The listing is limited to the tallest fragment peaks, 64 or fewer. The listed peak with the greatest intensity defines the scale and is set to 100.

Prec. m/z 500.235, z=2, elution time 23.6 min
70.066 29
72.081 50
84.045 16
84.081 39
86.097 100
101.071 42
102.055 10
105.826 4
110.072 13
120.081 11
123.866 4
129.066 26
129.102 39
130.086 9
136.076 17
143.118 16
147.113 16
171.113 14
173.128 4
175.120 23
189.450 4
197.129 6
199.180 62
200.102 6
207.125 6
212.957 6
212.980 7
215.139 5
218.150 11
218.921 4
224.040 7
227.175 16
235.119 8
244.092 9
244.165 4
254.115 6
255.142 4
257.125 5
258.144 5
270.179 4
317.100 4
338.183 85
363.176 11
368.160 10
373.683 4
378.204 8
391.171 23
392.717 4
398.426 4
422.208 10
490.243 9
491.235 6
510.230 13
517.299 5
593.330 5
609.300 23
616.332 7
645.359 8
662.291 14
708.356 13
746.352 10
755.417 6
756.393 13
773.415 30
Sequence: (+27.99)-QPHVGDYR
ID confidence: 85%
Mods: formylation on the N-terminus; Elemental formula: C43H62N14O14; Calculated mass: 998.4570 Da; Backbone bonds with an ion: 6 of 7; Organism: Bos taurus; Observed mass: 998.455 Da
Interpreted peaks: y2 = 338.183 | imm(V) = 72.081 | imm(Q) = 101.071 | imm(P) = 70.066 | a1 = 129.066 | y1 = 175.120 | y5 = 609.300 | b3 = 391.171 | imm(Y) = 136.076 | imm(Q-NH3) = 84.045 | b6 = 662.291 | y4 = 510.230 | imm(H) = 110.072 | a3 = 363.176 | y6 = 746.352 | y7(2+) = 422.208 | b4 = 490.243 | b2 = 254.115 | p-H2O(2+) = 491.235 | y6(2+) = 373.683

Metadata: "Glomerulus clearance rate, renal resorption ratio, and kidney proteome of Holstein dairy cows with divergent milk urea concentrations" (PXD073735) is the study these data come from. The biological material was derived from Bos taurus. Recorded for this sample: strain: German Holstein; material: kidney cortex and medulla; medium: total mixed ration, 15% crude protein. Digest: trypsin. MS/MS acquired on Q Exactive HF.